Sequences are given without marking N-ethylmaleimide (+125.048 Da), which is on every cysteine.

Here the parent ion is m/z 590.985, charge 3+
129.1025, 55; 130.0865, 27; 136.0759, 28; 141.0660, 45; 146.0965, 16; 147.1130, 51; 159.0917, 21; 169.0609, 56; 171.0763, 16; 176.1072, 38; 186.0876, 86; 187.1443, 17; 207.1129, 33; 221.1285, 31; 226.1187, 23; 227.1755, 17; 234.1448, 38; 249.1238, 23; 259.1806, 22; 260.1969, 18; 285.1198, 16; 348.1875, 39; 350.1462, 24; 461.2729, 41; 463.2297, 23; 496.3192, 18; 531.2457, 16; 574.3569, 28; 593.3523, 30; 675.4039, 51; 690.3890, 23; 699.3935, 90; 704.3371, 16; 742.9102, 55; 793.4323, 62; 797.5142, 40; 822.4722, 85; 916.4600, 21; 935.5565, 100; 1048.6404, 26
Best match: ANTSPDHIIFTLLNSK - almost certain, 99%
Molecular formula: C79H127N21O25; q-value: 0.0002; Protein: Disco-interacting protein 2 (DIP2, Q9W0S9); Position in protein: 1146-1161; Measured neutral mass: 1769.933 Da
Fragment annotation: 129.1025 -> y1-H2O; 130.0865 -> y1-NH3; 147.1130 -> y1; 169.0609 -> b2-NH3; 186.0876 -> b2; 221.1285 -> int(FT-CO); 227.1755 -> int(II); 234.1448 -> y2; 249.1238 -> int(FT); 348.1875 -> y3; 350.1462 -> int(PDH); 461.2729 -> y4; 463.2297 -> int(PDHI); 574.3569 -> y5; 593.3523 -> y10²⁺; 675.4039 -> y6; 690.3890 -> y12-H2O²⁺; 699.3935 -> y12²⁺; 742.9102 -> y13²⁺; 793.4323 -> y14²⁺; 822.4722 -> y7; 935.5565 -> y8; 1048.6404 -> y9

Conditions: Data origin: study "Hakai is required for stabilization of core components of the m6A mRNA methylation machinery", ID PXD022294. The sample analysed here came from Drosophila melanogaster. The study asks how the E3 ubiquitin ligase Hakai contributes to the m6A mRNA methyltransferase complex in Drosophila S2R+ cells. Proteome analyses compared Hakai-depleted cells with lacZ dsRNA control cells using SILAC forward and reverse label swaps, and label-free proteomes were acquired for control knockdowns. S2R+ cells depleted by dsRNA over 6 days, MG132 for 6 h before RIPA lysis; SILAC heavy/light lysates mixed 1:1, in-gel trypsin digestion, C18 StageTips; LC-MS/MS on Q Exactive Plus, MaxQuant quantification. Recorded for this sample: strain: S2R+; material: cells; genotype: control knockdown (lacZ dsRNA). Enzymatic digestion was performed using trypsin. The spectra come from Q Exactive Plus, and fragmentation was by HCD.